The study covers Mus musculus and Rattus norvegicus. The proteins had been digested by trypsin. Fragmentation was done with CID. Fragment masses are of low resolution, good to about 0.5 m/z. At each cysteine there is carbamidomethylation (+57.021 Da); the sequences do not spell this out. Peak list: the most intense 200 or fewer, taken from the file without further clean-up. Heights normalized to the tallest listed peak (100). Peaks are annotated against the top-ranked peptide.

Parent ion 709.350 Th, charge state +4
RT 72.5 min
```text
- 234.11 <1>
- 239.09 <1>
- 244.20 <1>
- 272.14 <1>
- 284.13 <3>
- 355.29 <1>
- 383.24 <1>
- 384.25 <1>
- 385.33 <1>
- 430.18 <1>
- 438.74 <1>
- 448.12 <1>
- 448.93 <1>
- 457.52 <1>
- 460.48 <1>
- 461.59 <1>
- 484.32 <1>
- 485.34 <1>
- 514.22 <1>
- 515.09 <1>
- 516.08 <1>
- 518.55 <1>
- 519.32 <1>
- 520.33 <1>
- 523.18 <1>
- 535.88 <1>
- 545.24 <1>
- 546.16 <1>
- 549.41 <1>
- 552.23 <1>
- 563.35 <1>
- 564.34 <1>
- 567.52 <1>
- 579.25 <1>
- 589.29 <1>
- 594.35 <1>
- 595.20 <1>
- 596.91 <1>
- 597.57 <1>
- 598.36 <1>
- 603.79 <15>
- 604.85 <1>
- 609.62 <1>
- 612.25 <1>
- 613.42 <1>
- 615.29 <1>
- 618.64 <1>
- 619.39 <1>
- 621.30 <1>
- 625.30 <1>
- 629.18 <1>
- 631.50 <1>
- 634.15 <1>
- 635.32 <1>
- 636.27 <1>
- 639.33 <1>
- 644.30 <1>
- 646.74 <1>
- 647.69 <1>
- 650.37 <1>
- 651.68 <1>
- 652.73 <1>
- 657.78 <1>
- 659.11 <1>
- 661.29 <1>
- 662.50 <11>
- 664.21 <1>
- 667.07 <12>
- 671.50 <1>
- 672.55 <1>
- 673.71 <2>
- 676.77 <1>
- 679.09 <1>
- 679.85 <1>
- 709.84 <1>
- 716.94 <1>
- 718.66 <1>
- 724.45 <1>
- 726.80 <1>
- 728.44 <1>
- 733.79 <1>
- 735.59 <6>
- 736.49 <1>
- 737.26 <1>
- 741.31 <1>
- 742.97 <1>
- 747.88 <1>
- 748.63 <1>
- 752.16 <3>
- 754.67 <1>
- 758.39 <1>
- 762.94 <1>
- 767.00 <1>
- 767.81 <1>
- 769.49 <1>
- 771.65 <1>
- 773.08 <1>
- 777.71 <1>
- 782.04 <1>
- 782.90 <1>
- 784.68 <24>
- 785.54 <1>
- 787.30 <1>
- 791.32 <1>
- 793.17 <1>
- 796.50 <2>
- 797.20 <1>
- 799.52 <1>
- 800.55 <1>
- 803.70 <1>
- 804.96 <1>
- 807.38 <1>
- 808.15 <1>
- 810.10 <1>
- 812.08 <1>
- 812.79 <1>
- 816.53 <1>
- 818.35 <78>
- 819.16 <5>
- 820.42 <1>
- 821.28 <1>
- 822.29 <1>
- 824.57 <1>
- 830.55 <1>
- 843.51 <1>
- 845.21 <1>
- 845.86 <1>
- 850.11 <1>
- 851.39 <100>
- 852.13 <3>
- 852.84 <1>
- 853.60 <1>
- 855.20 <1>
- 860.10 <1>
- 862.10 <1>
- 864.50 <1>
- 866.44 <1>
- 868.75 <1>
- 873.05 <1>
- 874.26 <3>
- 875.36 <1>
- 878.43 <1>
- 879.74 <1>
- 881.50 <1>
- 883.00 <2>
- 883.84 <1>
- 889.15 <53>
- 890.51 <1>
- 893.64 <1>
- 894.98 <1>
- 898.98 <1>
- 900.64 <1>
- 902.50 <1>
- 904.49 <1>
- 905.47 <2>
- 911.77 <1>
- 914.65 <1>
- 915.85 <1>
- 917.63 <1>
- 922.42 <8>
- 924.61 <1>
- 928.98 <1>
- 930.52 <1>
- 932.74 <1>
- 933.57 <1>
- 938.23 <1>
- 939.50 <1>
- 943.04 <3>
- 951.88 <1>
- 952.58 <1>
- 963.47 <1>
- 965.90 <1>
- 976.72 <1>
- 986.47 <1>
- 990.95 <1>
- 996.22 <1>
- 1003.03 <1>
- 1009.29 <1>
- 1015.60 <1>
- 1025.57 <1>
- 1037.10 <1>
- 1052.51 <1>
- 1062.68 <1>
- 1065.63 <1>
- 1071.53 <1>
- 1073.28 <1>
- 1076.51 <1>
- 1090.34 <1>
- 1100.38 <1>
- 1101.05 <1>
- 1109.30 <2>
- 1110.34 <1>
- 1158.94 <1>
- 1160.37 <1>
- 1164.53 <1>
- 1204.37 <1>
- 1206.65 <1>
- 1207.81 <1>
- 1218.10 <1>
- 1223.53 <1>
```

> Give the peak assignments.
b3	284.13
b12^2	667.07
y20^3	735.59
y14^2	752.16
y21^3	784.68
b22^3	796.50
y8	818.35
y8 isotope	819.16
y23^3	851.39
y24^3	889.15

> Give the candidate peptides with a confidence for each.
GLIVTFDADRDEDAVFHDISVAVDSK (prob. 0.99)

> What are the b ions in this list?
b3, b12 and b22.

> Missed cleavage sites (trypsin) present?
The missed-cleavage count is 1, with no cut after R10.

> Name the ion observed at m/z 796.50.
m/z 796.50 = b22^3; the first 22 residues (GLIVTFDADRDEDAVFHDISVA), charge 3+.

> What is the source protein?
Adenylate kinase isoenzyme 5 (Ak5, Q920P5, Mus musculus), residues 293 to 318.